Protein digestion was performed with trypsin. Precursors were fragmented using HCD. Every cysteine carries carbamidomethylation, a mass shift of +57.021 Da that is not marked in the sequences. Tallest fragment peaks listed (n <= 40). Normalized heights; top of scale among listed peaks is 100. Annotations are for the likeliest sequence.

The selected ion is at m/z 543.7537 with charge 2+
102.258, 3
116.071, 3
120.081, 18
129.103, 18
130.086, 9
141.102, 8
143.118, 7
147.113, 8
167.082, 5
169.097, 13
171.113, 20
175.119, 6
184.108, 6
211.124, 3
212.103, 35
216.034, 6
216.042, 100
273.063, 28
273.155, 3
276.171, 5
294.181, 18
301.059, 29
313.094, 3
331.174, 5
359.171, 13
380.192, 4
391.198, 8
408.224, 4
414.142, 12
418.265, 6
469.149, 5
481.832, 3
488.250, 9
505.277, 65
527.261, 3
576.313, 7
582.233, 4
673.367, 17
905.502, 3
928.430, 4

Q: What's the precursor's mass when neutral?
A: Evaluating 2 × (m/z − 1.00728) gives 1085.493 Da.

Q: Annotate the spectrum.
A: 147.113 is y1, 294.181 is y2, 408.224 is y3, 505.277 is y4, 576.313 is y5, 673.367 is y6, 171.113 is b2, 414.142 is b3, 582.233 is b5, 129.103 is y1-H2O, 130.086 is y1-NH3, 276.171 is y2-H2O, 391.198 is y3-NH3, 488.250 is y4-NH3, 143.118 is a2, 359.171 is int. PNF, 380.192 is int. PAPN, 469.149 is int. GY[+79.9663]PA, 527.261 is int. PAPNF, 120.081 is immonium F, 216.042 is immonium Y(ph)

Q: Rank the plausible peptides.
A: IGY[+79.9663]PAPNFK (confident, 99%)

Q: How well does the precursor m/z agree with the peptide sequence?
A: The error is -1.7 ppm, given a calculated m/z of 543.7546.